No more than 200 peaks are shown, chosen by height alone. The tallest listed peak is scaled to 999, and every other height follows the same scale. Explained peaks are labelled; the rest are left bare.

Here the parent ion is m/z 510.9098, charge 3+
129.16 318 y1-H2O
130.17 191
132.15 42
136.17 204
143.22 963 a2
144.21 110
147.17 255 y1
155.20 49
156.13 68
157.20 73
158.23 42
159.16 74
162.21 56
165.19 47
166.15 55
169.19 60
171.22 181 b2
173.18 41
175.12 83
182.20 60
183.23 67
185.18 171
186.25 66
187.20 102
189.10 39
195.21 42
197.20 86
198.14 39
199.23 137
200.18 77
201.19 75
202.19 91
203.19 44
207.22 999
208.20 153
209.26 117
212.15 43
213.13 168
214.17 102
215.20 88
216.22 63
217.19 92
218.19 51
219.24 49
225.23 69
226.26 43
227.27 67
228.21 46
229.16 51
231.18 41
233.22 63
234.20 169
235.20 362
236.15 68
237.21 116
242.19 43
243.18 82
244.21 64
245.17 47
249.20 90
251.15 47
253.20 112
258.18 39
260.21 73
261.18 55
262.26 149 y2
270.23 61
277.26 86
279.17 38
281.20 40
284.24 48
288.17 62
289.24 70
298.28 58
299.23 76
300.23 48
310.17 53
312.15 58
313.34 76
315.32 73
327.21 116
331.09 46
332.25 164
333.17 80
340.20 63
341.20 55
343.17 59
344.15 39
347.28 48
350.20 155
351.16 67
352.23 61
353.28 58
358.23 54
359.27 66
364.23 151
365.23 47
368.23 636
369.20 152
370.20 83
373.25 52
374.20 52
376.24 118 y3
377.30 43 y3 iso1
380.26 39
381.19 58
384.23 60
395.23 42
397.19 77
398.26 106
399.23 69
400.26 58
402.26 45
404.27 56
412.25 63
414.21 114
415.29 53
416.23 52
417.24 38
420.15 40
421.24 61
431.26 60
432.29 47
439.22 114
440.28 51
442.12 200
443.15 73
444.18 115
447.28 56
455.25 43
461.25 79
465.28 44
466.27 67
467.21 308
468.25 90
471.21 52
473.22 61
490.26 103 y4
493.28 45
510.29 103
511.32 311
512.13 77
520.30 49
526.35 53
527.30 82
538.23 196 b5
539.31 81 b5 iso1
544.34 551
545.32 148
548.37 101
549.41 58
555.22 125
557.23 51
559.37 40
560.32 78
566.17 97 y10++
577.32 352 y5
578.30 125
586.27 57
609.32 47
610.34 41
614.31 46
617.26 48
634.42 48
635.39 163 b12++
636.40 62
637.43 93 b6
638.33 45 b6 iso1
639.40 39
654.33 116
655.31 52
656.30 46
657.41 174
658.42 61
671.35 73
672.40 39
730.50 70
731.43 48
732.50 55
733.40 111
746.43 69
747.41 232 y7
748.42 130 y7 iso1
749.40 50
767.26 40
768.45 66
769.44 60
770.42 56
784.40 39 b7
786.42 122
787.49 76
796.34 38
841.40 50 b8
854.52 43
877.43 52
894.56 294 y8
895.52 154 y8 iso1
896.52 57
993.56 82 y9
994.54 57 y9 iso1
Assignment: AVDDHVFGISNNDK (firm)
Modified residues: none
Formula: C65H99N19O24
Explained intensity: 21%
Backbone bonds with an ion: 11 of 13
Protein's organism: Apis mellifera
Stretches of unproven order: A1-V2

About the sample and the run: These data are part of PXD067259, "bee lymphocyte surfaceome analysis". Organism: Apis mellifera. Recorded for this sample: material: hemocytes; extract: cell-surface tryptic shaving peptides. Peptides were generated by digestion with trypsin. Fragmentation was carried out by HCD, with Orbitrap Exploris 240 as the instrument. Fragment masses are of low resolution, good to about 0.5 m/z.